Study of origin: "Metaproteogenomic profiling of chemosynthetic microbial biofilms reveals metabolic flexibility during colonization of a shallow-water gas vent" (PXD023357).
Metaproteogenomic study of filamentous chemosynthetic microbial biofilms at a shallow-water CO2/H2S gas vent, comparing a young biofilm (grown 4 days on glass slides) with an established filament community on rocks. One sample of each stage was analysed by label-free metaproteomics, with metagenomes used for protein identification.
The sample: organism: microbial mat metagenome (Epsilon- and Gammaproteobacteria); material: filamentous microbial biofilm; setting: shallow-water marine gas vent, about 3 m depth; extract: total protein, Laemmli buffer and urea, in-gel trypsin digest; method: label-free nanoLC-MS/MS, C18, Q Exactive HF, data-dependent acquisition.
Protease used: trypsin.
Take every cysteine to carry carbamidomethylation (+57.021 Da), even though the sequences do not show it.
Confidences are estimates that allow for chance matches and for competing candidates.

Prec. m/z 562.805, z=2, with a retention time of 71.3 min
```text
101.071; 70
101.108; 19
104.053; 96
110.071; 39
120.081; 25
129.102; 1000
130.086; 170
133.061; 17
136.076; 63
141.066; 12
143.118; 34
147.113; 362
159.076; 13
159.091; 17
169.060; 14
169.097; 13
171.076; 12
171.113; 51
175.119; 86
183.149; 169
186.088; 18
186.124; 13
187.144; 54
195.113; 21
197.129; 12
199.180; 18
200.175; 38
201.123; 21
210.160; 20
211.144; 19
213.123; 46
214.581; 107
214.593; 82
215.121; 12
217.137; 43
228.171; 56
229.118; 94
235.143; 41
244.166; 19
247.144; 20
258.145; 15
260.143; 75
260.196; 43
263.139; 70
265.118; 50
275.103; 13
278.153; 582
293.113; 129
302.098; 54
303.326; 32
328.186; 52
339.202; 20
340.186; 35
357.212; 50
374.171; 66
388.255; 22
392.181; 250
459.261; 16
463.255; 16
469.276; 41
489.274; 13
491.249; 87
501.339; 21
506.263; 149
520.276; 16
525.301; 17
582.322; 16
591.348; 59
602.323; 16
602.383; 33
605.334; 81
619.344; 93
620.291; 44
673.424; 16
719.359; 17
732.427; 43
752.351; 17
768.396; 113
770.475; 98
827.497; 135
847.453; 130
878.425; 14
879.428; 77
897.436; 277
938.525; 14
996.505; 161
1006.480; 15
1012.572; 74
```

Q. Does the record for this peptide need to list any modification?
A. Yes, the peptide bears deamidation on N7.

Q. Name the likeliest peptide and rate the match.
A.
1) KVEYVIN[+0.9840]MK | 0.99

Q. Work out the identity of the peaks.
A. 101.108 a1; 104.053 Imm-M; 129.102 y1-18; 130.086 y1-17; 136.076 Imm-Y; 147.113 y1; 200.175 a2; 201.123 int(VE-28); 210.160 b2-18; 211.144 b2-17; 228.171 b2; 229.118 int(VE); 235.143 int(YV-28); 260.143 y2-18; 263.139 int(YV); 265.118 int(EY-28); 275.103 int(EY-18); 278.153 y2; 293.113 int(EY); 328.186 int(VIN[+0.9840]); 339.202 b3-18; 340.186 b3-17; 357.212 b3; 374.171 int(VEY-18); 392.181 int(VEY); 491.249 int(VEYV); 506.263 y4; 520.276 b4; 591.348 a5; 602.323 b5-17; 605.334 y5; 619.344 b5; 732.427 b6; 768.396 y6; 847.453 b7; 879.428 y7-18; 897.436 y7; 996.505 y8

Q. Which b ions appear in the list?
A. b2, b3, b4, b5, b6 and b7.

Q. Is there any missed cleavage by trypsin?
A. Missed after K1; count 1.

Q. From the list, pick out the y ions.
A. y1, y2, y4, y5, y6, y7 and y8.